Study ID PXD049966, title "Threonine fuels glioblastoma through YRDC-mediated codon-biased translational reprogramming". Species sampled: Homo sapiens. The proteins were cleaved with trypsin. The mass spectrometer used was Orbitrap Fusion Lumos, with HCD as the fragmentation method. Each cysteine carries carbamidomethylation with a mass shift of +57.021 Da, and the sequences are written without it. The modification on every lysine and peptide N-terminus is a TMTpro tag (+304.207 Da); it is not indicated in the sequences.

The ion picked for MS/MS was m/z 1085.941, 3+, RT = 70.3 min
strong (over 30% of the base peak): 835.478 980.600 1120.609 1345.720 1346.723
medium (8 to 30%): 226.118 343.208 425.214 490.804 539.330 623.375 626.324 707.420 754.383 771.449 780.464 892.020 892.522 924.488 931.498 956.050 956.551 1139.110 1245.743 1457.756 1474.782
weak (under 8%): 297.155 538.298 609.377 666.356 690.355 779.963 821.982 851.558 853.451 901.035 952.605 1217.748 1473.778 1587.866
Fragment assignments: y3 +PAR (343.208) | y6 +GPE (626.324) | y7 +Q (754.383) | y8 +V (853.451) | y9 +A (924.488) | y11 +PV (1120.609) | y13 +PQ (1345.720) | y14 +Q (1473.778) | b2 +NK (851.558) | b3 +E (980.600) | b3^2 (490.804) | b4^2 +P (539.330) | b6 +PA (1245.743) | b6^2 (623.375) | b8^2 +PA (707.420) | b9^2 +Q (771.449) | b10^2 +Q (835.478) | b11^2 +L (892.020) | b12^2 +Q (956.050) | a3 (952.605) | a6 (1217.748) | int QP (226.118) | int PAQ (297.155) | int PAQQ (425.214) | int PAQQL (538.298) | int PAQQLQ (666.356) | b11^2 M+1 (892.522) | b12^2 M+1 (956.551) | y13 M+1 (1346.723)
Putative peptide: NKEPPAPAQQLQPQPVAVQGPEPAR (very high)
Modified residues: only the fixed ones | Formula: C132[13C]14H237N37[15N]4O42 | Protein's organism: Homo sapiens | Precursor neutral mass: 3254.801 Da | Order taken from the database: N1-K2, P5-A6, P7-A8, P13-Q14, P15-V16, G20-E22, P23-R25